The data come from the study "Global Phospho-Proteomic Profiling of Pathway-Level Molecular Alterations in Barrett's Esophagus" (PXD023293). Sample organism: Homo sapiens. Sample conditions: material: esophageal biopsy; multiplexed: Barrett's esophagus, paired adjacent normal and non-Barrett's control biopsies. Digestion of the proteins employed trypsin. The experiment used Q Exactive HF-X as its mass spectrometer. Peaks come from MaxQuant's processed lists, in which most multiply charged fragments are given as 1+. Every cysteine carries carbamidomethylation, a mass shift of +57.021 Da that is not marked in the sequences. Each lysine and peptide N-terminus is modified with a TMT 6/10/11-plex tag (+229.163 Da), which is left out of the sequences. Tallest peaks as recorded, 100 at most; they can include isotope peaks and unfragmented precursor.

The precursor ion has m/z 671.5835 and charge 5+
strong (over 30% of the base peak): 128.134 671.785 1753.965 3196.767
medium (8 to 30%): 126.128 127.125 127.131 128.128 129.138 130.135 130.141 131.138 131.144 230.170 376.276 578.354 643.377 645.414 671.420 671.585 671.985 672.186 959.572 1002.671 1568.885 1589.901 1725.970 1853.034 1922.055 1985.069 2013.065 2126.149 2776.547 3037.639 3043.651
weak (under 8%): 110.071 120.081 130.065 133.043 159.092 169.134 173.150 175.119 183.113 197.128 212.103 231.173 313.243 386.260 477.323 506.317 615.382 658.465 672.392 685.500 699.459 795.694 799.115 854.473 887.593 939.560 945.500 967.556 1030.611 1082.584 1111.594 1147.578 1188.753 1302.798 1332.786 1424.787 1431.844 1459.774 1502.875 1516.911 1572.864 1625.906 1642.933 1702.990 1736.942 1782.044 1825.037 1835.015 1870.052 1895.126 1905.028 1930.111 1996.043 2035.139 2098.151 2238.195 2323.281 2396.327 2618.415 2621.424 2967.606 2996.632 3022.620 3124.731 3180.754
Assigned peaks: y1+ +K (376.276), y3+ +AM (578.354), y9+ (1424.787), y10+ +K (1782.044), y11+ +L (1895.126), y15+++ (799.115), b2+ +AK (658.465), b4+ +WD (959.572), b5+ +A (1030.611), b8+ +WNE (1459.774), b9+ +L (1572.864), b10+ +K (1930.111), b16+ (2776.547), y11-NH3++ (939.560), prec^5 (671.585), immonium W (159.092), cleaved tag (230.170), reporter ion (126.128), reporter ion (127.125), reporter ion (127.131), reporter ion (128.128), reporter ion (128.134), reporter ion (129.138), reporter ion (130.135), reporter ion (130.141), reporter ion (131.138), reporter ion (131.144), cleaved tag isotope (231.173), prec^5 isotope (671.785), prec^5 2nd isotope (671.985), prec^5 3rd isotope (672.186)
Interpretation: AKWDAWNELKGTSKEDAMK
How sure: 0.99
Molecular formula: C137[13C]20H250N31[15N]5O41S
Bonds covered: 8 of 18
From protein: Acyl-CoA-binding protein (DBI, P07108)
Protein positions: 54-72
Taxon: Homo sapiens
Measured neutral mass: 3352.881 Da